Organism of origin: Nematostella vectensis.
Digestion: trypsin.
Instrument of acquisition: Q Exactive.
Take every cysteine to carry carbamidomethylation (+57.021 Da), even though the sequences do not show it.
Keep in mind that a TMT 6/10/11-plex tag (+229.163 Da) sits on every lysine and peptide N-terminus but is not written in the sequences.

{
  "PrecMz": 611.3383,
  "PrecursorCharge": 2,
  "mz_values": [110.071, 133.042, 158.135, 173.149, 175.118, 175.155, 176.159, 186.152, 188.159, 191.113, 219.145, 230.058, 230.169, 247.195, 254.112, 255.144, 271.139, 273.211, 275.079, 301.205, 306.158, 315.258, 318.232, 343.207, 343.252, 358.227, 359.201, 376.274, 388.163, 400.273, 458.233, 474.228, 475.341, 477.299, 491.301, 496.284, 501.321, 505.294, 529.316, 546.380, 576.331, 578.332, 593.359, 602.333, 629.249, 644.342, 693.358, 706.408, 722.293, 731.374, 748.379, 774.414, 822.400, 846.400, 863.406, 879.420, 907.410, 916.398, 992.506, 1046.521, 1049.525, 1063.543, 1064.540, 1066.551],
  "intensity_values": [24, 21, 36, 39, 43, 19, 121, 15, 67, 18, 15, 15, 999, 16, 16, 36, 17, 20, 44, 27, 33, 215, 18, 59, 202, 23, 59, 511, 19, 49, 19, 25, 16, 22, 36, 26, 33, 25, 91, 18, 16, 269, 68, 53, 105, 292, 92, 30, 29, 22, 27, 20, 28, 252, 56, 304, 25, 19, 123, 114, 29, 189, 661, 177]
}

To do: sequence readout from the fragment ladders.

The precursor appears at m/z 611.3383 with charge 2+; its neutral mass is 1220.662 Da.

y series read C-terminus first; origin at water plus a proton (19.018):
y1 376.274: +357.256 = K(+229.16)
y2 491.301: +115.027 = D
y3 578.332: +87.031 = S
y4 693.358: +115.026 = D
y5 822.400: +129.042 = E
y6 879.420: +57.020 = G
From the last y ion up to MH+: 342.25 = L/I with the terminal +229.16

Series: b; read from: N-terminus; start: a proton (1.007):
b1 343.252: +342.245 = L/I with the terminal +229.16
b2 400.273: +57.021 = G
b3 529.316: +129.043 = E
b4 644.342: +115.026 = D
b5 731.374: +87.032 = S
b6 846.400: +115.026 = D
MH+ minus water minus the last b ion: 357.26 = K(+229.16)

For the matched peptide, IGEDSDK, the calculated mass is 1220.665 Da. Telling L from I takes more than these masses.

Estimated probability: 0.99
Labelled peaks:
| m/z | ion |
|---|---|
| 376.274 | y1 |
| 491.301 | y2 |
| 578.332 | y3 |
| 693.358 | y4 |
| 822.400 | y5 |
| 879.420 | y6 |
| 343.252 | b1 |
| 400.273 | b2 |
| 529.316 | b3 |
| 644.342 | b4 |
| 731.374 | b5 |
| 846.400 | b6 |
| 315.258 | a1 |
| 501.321 | a3 |
| 602.333 | prec-H2O(2+) |
| 230.169 | tag ion |